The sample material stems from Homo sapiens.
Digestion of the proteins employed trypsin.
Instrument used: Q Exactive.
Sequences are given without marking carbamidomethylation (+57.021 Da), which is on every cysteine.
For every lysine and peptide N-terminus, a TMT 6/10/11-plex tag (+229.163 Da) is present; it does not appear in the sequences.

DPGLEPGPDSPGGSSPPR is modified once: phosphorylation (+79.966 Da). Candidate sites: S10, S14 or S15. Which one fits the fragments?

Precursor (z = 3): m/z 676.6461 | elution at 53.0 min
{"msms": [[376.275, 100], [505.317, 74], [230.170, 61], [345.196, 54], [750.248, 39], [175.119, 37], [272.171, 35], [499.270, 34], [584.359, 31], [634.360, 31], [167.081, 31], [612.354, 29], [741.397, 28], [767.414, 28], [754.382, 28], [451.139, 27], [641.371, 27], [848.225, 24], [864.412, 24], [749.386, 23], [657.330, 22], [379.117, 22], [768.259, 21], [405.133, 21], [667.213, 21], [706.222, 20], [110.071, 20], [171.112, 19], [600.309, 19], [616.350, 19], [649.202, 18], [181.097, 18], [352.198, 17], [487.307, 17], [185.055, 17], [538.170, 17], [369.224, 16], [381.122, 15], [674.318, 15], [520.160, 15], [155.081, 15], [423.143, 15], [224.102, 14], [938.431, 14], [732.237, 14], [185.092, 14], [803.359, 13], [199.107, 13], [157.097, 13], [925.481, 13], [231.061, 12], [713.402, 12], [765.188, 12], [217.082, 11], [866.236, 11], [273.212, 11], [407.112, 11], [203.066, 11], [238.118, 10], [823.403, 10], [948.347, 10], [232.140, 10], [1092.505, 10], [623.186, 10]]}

The modification resides on S10; written in full, DPGLEPGPDS(+79.97)PGGSSPPR. The observation of y6 at 600.309, y7 at 657.330 and y8 at 754.382 is consistent with S10 and inconsistent with S14. What is seen for y6 at 600.309, y7 at 657.330 and y8 at 754.382 fits S10 and does not fit S15.

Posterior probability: 0.99
Matched peaks:
y1: 175.119
y2: 272.171
y3: 369.224
y6: 600.309
y7: 657.330
y8: 754.382
b1: 345.196
b3: 499.270
b4: 612.354
b5: 741.397
y3-NH3: 352.198
y9-H3PO4: 823.403
y10-H3PO4: 938.431
y12-H3PO4: 1092.505
a4: 584.359
a5: 713.402
whole tag: 230.170